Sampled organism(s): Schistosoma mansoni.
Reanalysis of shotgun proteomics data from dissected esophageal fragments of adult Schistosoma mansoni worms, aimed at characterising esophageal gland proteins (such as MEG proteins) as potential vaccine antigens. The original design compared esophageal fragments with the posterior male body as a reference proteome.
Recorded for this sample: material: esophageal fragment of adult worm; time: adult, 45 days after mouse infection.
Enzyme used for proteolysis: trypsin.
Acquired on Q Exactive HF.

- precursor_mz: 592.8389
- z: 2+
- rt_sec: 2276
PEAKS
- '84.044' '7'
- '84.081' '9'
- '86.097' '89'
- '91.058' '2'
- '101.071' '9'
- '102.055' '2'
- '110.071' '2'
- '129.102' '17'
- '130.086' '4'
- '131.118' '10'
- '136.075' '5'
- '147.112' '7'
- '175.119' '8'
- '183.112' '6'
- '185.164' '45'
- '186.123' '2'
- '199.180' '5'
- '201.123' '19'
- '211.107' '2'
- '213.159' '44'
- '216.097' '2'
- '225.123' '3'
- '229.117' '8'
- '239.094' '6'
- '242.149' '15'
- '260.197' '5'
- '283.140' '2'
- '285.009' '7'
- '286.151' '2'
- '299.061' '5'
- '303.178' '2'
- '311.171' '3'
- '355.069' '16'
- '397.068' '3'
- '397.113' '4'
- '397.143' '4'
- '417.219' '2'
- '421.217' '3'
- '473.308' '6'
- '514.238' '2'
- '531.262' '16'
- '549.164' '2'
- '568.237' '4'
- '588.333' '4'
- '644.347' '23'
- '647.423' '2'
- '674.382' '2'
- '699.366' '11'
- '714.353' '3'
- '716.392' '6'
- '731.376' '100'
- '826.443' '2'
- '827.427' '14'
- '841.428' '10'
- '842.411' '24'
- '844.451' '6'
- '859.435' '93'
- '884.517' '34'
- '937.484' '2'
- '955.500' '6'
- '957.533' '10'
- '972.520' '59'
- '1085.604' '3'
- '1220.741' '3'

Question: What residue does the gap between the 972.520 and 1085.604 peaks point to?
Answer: Taking the difference yields 113.084, in agreement with leucine or isoleucine (L/I), residue mass 113.084.

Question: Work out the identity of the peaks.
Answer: immonium Q-NH3 = 84.044, immonium L/I = 86.097, immonium Q = 101.071, y1 = 175.119, int. SL-H2O = 183.112, a2 = 185.164, int. SL = 201.123, b2 = 213.159, int. QS = 216.097, int. IQ = 242.149, y2-NH3 = 286.151, y2 = 303.178, y3 = 417.219, y7-H2O++ = 421.217, y4-NH3 = 514.238, y4 = 531.262, y5 = 644.347, y6-NH3 = 714.353, y6 = 731.376, y7-H2O = 841.428, y7-NH3 = 842.411, y7 = 859.435, y8-NH3 = 955.500, y8 = 972.520, y9 = 1085.604

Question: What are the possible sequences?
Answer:
#1 VLIQSLNNQR (0.99)

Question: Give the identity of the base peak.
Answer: It is y6 at m/z 731.376: the last 6 residues (SLNNQR), charge 1+.